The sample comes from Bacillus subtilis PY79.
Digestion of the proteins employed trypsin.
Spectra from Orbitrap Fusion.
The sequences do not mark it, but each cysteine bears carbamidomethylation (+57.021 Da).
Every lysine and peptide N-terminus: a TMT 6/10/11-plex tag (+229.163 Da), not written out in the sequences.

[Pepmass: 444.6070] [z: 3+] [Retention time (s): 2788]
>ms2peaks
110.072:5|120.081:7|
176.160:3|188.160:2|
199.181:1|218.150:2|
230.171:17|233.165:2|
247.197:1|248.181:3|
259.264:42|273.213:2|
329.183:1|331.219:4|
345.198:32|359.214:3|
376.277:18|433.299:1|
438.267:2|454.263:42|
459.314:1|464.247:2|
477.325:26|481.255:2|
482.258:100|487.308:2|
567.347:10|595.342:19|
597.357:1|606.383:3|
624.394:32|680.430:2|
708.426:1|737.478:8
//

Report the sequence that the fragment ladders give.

The neutral mass is 1330.799 Da for the 3+ precursor at m/z 444.6070.

y ions in order from the C-terminus, measured from water plus a proton (19.018):
y1 376.277: +357.259 = K(+229.16)
y2 477.325: +101.048 = T
y3 624.394: +147.069 = F
y4 737.478: +113.084 = L/I
Last y -> MH+ (whole peptide): 594.33 = residues left unassigned

The b ions, taken from the N-terminus, build up from a proton (1.007):
b1 345.198: +344.191 = D with the terminal +229.16
b2 482.258: +137.060 = H
b3 595.342: +113.084 = L/I
b4 708.426: +113.084 = L/I
MH+ less water exceeds the last b ion by 605.37, corresponding to residues left unassigned

DHIIFTK matches; calculated mass 1330.801 Da. The ladders do not distinguish L from I.

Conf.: 0.99
Peak annotations: 376.277 y(1) +K; 477.325 y(2) +T; 624.394 y(3) +F; 737.478 y(4) +I; 345.198 b(1) +D; 482.258 b(2) +H; 595.342 b(3) +I; 708.426 b(4) +I; 459.314 y(2)-H2O; 606.383 y(3)-H2O; 464.247 b(2)-H2O; 454.263 a(2); 567.347 a(3); 680.430 a(4); 110.072 imm(H); 120.081 imm(F); 230.171 whole tag